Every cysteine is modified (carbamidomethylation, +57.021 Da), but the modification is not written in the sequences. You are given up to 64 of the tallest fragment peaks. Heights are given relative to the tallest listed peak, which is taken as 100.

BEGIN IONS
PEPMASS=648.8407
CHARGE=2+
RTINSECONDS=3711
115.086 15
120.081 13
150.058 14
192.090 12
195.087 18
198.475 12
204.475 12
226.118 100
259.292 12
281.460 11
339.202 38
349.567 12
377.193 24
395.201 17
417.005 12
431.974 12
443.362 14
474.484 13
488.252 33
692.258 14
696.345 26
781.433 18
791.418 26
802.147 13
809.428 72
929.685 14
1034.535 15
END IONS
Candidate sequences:
  GHSLPFGIPQLM (0.99)
PTMs: none; Calculated mass: 1295.6696 Da; Backbone bonds with an ion: 6 of 11; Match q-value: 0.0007; Order taken from the database: G1-H2, S3-L4, P5-G7, P9-Q10
Ions assigned: immonium F = 120.08 | y1 = 150.06 | b2 = 195.09 | int PQ = 226.12 | int IPQ = 339.20 | b4-H2O = 377.19 | b4 = 395.20 | y4 = 488.25 | b7 = 696.35 | a8 = 781.43 | b8-H2O = 791.42 | b8 = 809.43 | b10 = 1034.54

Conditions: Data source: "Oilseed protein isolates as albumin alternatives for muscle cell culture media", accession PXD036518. Recorded for this sample: organism: Glycine max; material: soybean protein isolate; extract: alkaline extraction, acid precipitation, soluble at pH 7.2, ultrafiltration 3 kDa. Proteins were digested with trypsin. MS/MS on Orbitrap Exploris 480, fragmentation by HCD.